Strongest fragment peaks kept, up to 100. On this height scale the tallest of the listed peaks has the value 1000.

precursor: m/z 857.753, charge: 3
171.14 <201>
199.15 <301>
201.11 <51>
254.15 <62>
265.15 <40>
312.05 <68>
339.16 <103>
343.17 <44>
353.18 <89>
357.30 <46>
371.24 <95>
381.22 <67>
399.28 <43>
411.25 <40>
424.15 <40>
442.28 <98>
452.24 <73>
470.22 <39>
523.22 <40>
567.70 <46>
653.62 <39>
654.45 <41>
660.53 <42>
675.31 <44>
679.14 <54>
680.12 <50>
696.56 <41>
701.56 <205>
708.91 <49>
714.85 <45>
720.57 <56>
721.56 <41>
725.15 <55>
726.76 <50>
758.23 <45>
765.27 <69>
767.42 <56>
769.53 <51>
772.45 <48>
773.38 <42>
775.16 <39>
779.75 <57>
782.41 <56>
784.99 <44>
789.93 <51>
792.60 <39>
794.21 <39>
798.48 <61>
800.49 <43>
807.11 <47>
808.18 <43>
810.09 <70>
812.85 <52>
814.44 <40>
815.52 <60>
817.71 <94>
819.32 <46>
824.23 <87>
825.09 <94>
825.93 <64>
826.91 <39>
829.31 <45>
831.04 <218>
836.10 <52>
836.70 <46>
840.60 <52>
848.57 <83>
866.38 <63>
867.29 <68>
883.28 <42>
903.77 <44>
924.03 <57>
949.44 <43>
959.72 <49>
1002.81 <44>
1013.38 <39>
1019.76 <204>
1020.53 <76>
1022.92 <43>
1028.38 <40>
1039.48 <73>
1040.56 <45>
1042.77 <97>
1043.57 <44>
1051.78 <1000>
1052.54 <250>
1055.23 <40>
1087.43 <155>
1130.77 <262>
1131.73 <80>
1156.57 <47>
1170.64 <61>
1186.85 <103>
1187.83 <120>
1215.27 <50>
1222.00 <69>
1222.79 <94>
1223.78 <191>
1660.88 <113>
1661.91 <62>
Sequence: VVISAPSADAPM[Oxidation]FVMGVNDDKYTK, probability 0.90; VVISAPSADAPMFVM[Oxidation]GVNDDKYTK, probability 0.05
Calculated monoisotopic mass: 2570.2397 Da; Share of listed intensity explained: 45%; Bond coverage: 14 of 23; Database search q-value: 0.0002; Observed mass: 2570.237 Da; Order not fixed by the main ion series: P6-A8, F13-V14, G16-V17, N18-K21, Y22-K24
Assigned peaks for the first candidate: a_2 171.14, b_2 199.15, a_4 371.24, b_4-H2O 381.22, b_4 399.28, y_3 411.25, y_7^2+ or a_5 442.28, b_5 470.22, b_14^2+ or y_19^3+ 701.56, y_12^2+ 708.91, y_13^2+ 782.41, y_23^3+ 825.09, y_14^2+ 831.04, b_9 840.60, y_7 883.28, y_16^2+ 924.03, y_9 1039.48, y_9 isotope 1040.56, y_19-H2O^2+ 1042.77, y_19^2+ 1051.78, y_20^2+ 1087.43, y_21^2+ 1130.77, y_10 1170.64, y_22^2+ 1186.85, y_14 1660.88, y_14 isotope 1661.91

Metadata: Cell pellets lysed in SDS/DTT buffer at 60 °C, TCA/acetone precipitation, filter-aided sample preparation with Trypsin/LysC digestion; 2D-LC-MS/MS, label-free, on an Orbitrap instrument. Digestion protease: trypsin. Instrument: LTQ Orbitrap Elite; fragmentation: HCD. Fragments were measured at unit resolution, so match them within 0.5 m/z.